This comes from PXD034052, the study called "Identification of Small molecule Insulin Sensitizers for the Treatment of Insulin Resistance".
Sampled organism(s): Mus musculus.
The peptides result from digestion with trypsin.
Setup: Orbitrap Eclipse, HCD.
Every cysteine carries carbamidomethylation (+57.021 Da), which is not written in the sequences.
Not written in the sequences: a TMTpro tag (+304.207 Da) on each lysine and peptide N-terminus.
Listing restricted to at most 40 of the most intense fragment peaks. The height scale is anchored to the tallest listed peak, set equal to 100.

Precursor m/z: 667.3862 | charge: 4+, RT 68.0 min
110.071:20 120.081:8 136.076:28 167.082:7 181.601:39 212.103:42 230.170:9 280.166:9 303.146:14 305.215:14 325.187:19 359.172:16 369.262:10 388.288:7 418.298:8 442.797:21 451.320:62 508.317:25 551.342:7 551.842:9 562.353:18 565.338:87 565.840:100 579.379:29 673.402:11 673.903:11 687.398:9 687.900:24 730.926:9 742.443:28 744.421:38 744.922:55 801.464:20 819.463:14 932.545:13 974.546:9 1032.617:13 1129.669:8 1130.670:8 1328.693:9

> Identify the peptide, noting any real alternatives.
KFMNPFNLPNLYQK, probability 0.99

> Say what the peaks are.
* 451.32 = y1
* 579.38 = y2
* 742.44 = y3
* 369.26 = b1++
* 442.80 = b2++
* 508.32 = b3++
* 1129.67 = b4
* 565.34 = b4++
* 687.40 = b6++
* 744.42 = b7++
* 562.35 = y2-NH3
* 212.10 = int(NP)
* 325.19 = int(NLP)
* 359.17 = int(NPF)
* 120.08 = Imm-F
* 136.08 = Imm-Y
* 305.22 = tag ion
* 565.84 = b4++ 13C
* 744.92 = b7++ 13C
* 1130.67 = b4 13C